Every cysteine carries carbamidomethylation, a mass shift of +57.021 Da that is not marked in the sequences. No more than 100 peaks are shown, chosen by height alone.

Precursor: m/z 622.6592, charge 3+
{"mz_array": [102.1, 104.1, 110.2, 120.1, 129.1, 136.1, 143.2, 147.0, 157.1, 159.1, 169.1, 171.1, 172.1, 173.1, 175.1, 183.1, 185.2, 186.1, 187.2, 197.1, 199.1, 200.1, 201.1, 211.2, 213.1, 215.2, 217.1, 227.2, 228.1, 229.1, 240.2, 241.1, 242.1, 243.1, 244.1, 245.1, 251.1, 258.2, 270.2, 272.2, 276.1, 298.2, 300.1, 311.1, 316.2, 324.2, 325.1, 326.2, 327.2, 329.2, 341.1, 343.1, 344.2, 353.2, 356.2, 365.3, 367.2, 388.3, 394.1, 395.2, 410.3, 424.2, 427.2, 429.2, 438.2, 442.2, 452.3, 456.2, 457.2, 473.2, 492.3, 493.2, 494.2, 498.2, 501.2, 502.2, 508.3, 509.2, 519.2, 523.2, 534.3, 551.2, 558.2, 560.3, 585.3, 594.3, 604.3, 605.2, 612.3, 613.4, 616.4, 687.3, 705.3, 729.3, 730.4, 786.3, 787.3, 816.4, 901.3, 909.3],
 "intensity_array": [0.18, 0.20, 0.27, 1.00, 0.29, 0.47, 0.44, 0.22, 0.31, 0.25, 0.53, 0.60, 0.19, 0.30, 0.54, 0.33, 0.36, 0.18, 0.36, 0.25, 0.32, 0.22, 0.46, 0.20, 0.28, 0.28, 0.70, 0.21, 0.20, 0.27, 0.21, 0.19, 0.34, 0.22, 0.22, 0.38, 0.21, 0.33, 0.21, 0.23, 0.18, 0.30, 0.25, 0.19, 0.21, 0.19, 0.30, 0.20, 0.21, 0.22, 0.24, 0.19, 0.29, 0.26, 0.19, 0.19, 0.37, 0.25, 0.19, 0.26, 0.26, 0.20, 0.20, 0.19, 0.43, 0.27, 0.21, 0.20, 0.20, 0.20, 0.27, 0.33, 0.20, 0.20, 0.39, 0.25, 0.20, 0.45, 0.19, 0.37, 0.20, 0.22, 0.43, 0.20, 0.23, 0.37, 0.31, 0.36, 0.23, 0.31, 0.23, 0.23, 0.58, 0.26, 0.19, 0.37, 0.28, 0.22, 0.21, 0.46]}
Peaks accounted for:
mz,ion
175.1,y1 +R
519.2,y4 +CIA
705.3,y6 +GE
909.3,y8 +GF
605.2,y12 2+
245.1,b2 +MI
344.2,b3 +V
457.2,b4 +L
157.1,y1-H2O
501.2,y4-H2O
217.1,a2
316.2,a3
120.1,imm(F)
Sequences that fit: {"MIVLVTGATAGFGECIAR": 0.99}
Modifications: only the fixed ones
Precursor mass error: +1.0 ppm
Explained intensity: 20%
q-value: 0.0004
Measured neutral mass: 1864.956 Da

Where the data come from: The sample was sourced from Salmonella phage SPN3US. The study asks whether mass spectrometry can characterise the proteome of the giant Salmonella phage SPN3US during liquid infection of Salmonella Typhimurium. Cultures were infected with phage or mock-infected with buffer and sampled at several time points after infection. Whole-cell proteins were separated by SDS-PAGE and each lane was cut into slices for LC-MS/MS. Sample details: material: cells; medium: M9CA medium with glucose. Digest: trypsin. MS instrument: Orbitrap Fusion Lumos. MS2 resolution: low (0.5 m/z tolerance).